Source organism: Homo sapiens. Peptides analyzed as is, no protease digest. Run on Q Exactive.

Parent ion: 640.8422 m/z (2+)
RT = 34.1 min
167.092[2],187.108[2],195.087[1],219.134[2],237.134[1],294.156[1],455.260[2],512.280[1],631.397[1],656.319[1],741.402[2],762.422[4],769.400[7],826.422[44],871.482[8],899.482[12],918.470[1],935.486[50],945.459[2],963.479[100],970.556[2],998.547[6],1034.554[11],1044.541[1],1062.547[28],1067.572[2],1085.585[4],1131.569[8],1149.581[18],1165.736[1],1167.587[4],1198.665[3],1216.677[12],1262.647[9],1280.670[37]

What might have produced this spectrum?
M[+15.9949]PRGPTLGHVSL
Est. probability: 99%

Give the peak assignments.
167.092 int(GH-CO) | 187.108 int(VS) | 195.087 int(GH) | 219.134 y2 | 237.134 int(HV) | 294.156 int(GHV) | 455.260 y4 | 512.280 y5 | 656.319 b6 | 741.402 a7 | 762.422 b8-CH4SO | 769.400 b7 | 826.422 b8 | 899.482 b9-CH4SO | 935.486 a9 | 963.479 b9 | 998.547 b10-CH4SO | 1034.554 a10 | 1044.541 b10-H2O | 1062.547 b10 | 1085.585 b11-CH4SO | 1131.569 b11-H2O | 1149.581 b11 | 1280.670 prec

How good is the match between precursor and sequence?
m/z calculated: 640.8426. Resulting error: -0.7 ppm.

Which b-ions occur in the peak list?
b6, b7, b8, b9, b10 and b11.

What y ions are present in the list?
y2, y4 and y5.

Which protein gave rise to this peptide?
ATP-dependent zinc metalloprotease YME1L1 (YME1L1, Q96TA2), residues 622 to 633.